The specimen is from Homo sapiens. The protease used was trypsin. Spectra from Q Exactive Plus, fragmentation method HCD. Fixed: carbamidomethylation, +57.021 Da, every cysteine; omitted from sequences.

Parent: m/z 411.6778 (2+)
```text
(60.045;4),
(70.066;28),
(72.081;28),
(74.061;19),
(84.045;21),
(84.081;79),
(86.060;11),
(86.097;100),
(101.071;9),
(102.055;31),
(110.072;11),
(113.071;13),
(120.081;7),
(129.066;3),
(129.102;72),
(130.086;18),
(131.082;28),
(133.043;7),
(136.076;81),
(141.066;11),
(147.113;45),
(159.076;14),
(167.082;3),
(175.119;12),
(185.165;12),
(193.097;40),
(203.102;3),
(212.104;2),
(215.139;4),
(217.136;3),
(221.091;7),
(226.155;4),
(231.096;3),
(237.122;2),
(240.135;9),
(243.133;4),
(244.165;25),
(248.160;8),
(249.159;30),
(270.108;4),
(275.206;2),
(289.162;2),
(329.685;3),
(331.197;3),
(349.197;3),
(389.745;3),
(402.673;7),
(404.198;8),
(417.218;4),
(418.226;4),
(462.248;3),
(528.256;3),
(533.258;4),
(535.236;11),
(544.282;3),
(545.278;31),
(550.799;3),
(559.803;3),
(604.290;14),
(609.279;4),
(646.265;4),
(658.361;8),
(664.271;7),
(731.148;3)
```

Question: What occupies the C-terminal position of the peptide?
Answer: Lysine, K.

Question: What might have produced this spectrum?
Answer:
* GTEMCPK, confident, 99%

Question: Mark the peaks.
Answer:
immonium K-NH3 84.081
y1-H2O 129.102
y1 147.113
immonium E 102.055
immonium P 70.066
a2 131.082
y2 244.165
immonium E-H2O 84.045
immonium T 74.061
y1-NH3 130.086
b2 159.076
y4 535.236
b2-H2O 141.066
y3 404.198
prec-H2O(2+) 402.673
y5 664.271
immonium C(cam) 133.043
y2-H2O 226.155
y5-H2O 646.265
b3-H2O 270.108

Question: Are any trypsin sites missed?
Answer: It has none.

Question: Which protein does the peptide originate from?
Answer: Pre-mRNA-processing factor 6 (PRPF6, O94906), residues 335 to 341.

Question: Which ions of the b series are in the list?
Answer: b2.